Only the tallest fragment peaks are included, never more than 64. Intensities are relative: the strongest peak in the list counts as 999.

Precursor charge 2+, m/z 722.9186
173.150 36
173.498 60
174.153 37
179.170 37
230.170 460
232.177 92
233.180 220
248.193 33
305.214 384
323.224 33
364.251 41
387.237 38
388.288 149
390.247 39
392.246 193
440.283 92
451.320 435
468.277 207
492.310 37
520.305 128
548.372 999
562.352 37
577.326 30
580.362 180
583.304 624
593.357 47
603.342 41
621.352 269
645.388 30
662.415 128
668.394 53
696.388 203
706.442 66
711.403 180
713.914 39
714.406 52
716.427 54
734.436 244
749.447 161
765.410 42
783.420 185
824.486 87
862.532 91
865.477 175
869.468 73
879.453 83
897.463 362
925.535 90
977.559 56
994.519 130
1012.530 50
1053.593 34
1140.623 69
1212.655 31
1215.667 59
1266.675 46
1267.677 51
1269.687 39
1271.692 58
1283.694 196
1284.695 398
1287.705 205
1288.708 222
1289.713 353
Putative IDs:
  [+304.2071]-SQTLMEK[+304.2071]	high
Mods: a TMTpro tag on the N-terminus and a TMTpro tag on K7; Molecular formula: C50[13C]14H111N11[15N]4O19S; Monoisotopic mass: 1443.8252 Da; Precursor mass error: -1.8 ppm; Matched intensity: 31%; Bond coverage: 6 of 6; From protein: Early endosome antigen 1 (Eea1, A0A8I6AIN6); Location: 451-457; Measured neutral mass: 1443.823 Da
Assigned peaks: 451.320: y1, 580.362: y2, 711.403: y3, 824.486: y4, 925.535: y5, 1053.593: y6, 392.246: b1, 520.305: b2, 621.352: b3, 734.436: b4, 865.477: b5, 994.519: b6, 562.352: y2-H2O, 603.342: b3-H2O, 716.427: b4-H2O, 364.251: a1, 492.310: a2, 593.357: a3, 706.442: a4, 713.914: precursor-H2O^2, 714.406: precursor-NH3^2, 305.214: tag ion

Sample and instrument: Sample source (organism): Rattus norvegicus. Sample conditions: material: whole brain. Protease used: trypsin. Note that the data were acquired on Orbitrap Fusion with HCD fragmentation.